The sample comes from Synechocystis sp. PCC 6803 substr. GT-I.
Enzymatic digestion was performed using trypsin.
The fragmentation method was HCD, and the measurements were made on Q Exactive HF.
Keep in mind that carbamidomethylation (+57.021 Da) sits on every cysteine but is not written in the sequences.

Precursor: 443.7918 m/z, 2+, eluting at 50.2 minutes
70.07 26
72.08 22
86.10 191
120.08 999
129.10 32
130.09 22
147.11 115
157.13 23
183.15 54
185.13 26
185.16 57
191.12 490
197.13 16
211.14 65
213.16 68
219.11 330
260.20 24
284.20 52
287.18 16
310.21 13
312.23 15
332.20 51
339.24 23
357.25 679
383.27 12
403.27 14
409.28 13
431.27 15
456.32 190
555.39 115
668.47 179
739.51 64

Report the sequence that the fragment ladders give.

With m/z 443.7918 and charge 2+, the precursor has a neutral mass of 885.569 Da.

Here is the y series, read from the C-terminus and starting from water plus a proton (19.018):
y1 147.11: +128.09 = K
y2 260.20: +113.09 = L/I
y3 357.25: +97.05 = P
y4 456.32: +99.07 = V
y5 555.39: +99.07 = V
y6 668.47: +113.08 = L/I
y7 739.51: +71.04 = A
Taking the last y ion from MH+ leaves 147.07 = F

The b series is read from the N-terminus and starts from a proton (1.007):
b2 219.11: +218.10 = a gap (could be A + F, in either order)
b3 332.20: +113.09 = L/I
b4 431.27: +99.07 = V

Matched to FALVVPIK, 885.569 Da calc. The masses do not tell L from I, so that choice is not read from the ladders.

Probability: 99%
Peak labels: 70.07 [imm. P], 72.08 [imm. V], 86.10 [imm. L/I], 120.08 [imm. F], 129.10 [y1-H2O], 130.09 [y1-NH3], 147.11 [y1], 157.13 [internal-AL-CO], 183.15 [internal-PI-CO], 185.13 [internal-AL], 185.16 [internal-LV-CO], 191.12 [a2], 197.13 [internal-VP], 211.14 [internal-PI], 213.16 [internal-LV], 219.11 [b2], 260.20 [y2], 284.20 [internal-ALV], 310.21 [internal-VPI], 312.23 [internal-LVV], 332.20 [b3], 339.24 [y3-H2O], 357.25 [y3], 383.27 [internal-ALVV], 403.27 [a4], 409.28 [internal-LVVP], 431.27 [b4], 456.32 [y4], 555.39 [y5], 668.47 [y6], 739.51 [y7]